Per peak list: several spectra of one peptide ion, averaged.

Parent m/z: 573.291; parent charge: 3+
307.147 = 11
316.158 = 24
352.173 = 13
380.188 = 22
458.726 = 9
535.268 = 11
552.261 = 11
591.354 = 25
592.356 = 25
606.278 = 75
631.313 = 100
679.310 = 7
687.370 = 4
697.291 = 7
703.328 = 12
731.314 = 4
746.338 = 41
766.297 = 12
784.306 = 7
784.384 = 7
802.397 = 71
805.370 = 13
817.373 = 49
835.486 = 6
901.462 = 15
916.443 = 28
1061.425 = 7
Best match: IHEPEPVVADPGGLC[Carbamidomethyl]K
Match confidence: firm, 99%
Other contenders: none found
PTMs: carbamidomethylation on C15
Molecular formula: C75H120N20O24S
Share of listed intensity explained: 78%
Fragment matches: 631.313: y6 | 316.158: y6²⁺ | 746.338: y7 +D | 817.373: y8 +A | 916.443: y9 +V | 458.726: y9²⁺ | 380.188: b3 +IHE | 606.278: b5 +PE | 703.328: b6 +P | 352.173: b6²⁺ | 802.397: b7 +V | 901.462: b8 +V | 784.384: b7-H2O | 535.268: b10-H2O²⁺

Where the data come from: Organism of origin: Zea mays. The peptide ions were fragmented by CID.